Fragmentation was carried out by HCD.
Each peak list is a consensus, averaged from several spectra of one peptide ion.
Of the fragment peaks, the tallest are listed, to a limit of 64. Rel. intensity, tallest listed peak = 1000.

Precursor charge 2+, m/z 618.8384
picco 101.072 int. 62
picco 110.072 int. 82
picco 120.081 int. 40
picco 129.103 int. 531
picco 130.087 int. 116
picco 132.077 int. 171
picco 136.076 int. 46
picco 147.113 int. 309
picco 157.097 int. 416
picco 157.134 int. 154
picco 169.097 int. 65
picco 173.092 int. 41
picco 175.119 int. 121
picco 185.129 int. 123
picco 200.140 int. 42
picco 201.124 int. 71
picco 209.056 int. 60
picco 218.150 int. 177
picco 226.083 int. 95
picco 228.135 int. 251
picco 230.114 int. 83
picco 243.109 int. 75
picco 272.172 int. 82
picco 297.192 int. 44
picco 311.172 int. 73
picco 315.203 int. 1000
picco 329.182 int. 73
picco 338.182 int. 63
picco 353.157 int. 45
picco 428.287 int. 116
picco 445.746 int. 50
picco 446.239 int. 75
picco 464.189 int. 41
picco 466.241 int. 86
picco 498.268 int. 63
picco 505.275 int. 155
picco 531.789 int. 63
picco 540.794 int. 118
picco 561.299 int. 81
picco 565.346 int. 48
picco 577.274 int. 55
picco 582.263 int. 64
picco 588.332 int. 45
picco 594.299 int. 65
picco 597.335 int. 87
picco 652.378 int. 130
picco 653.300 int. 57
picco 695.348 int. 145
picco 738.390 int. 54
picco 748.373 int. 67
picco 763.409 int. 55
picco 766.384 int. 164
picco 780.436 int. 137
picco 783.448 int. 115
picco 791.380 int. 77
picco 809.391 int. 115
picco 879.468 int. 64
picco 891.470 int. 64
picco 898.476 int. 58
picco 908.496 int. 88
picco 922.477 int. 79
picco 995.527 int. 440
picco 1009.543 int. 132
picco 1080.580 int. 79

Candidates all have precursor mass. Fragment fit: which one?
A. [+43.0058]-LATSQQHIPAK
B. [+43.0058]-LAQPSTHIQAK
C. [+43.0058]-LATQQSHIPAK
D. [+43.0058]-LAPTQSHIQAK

C.

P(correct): 0.99
Fragment ions: 315.203: y3, 129.103: a1, 157.097: b1, 147.113: y1, 228.135: b2, 218.150: y2, 505.275: y9(2+), 780.436: y7, 1009.543: y9, 652.378: y6, 540.794: y10(2+), 130.087: y1-NH3, 428.287: y4, 809.391: b7, 908.496: y8, 466.241: int QSHI, 230.114: int TQ, 110.072: immonium H, 1080.580: y10, 922.477: b8, 791.380: b7-H2O, 446.239: y8-NH3(2+), 311.172: b3-H2O, 329.182: b3, 201.124: y2-NH3, 169.097: int PA, 891.470: y8-NH3, 531.789: y10-H2O(2+), 338.182: int SHI, 101.072: immonium Q, 763.409: y7-NH3, 445.746: y8-H2O(2+), 565.346: y5, 353.157: int QSH, 297.192: y3-H2O, 200.140: a2, 173.092: int AT